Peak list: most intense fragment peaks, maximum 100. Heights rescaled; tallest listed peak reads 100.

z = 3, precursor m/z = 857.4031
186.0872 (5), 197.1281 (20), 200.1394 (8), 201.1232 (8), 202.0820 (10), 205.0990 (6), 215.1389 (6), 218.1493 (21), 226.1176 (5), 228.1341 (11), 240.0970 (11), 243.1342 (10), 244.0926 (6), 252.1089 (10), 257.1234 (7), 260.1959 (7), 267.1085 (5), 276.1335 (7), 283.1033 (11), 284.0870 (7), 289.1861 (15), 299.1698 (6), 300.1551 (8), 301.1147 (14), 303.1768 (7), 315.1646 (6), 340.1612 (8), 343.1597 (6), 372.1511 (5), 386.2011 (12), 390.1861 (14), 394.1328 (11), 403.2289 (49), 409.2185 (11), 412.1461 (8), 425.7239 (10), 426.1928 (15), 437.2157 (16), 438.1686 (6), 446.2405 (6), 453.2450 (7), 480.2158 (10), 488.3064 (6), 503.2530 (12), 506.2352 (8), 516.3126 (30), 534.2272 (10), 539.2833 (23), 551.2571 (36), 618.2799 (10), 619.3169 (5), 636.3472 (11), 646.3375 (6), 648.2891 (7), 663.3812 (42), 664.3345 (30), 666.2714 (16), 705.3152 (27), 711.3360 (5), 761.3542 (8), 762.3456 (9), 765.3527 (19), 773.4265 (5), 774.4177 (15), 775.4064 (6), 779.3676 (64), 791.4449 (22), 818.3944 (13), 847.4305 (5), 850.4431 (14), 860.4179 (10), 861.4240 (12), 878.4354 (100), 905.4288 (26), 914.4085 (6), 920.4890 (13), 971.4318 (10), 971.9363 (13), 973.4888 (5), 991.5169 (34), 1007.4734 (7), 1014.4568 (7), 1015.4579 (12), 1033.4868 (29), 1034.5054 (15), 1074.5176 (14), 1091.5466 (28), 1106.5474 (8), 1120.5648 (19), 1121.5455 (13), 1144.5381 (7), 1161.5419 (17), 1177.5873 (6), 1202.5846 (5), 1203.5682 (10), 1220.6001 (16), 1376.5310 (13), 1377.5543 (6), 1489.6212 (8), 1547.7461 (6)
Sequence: MTPVLSPQNLLSC[Carbamidomethyl]DTHQQQGC[Carbamidomethyl]R 60%; anything else 40%
Assignments:
m/z 648.2891: y5
m/z 1014.4568: y8
m/z 1376.5310: y11
m/z 1489.6212: y12
m/z 971.4318: y16 2+
m/z 252.1089: y4-NH3 2+
m/z 914.4085: y15-NH3 2+
m/z 205.0990: a2
m/z 971.9363: y16 2+ iso1

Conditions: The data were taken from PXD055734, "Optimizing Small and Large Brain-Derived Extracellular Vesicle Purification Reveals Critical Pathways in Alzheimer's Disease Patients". The sample was obtained from Homo sapiens. Sample conditions: material: brain-derived extracellular vesicles (prefrontal cortex, post-mortem); clinical group: Alzheimer's disease; extract: enriched-small extracellular vesicles; brain dissociation enzyme: collagenase. Digestion protease: trypsin. For these measurements the instrument was Q Exactive and fragmentation was done by HCD.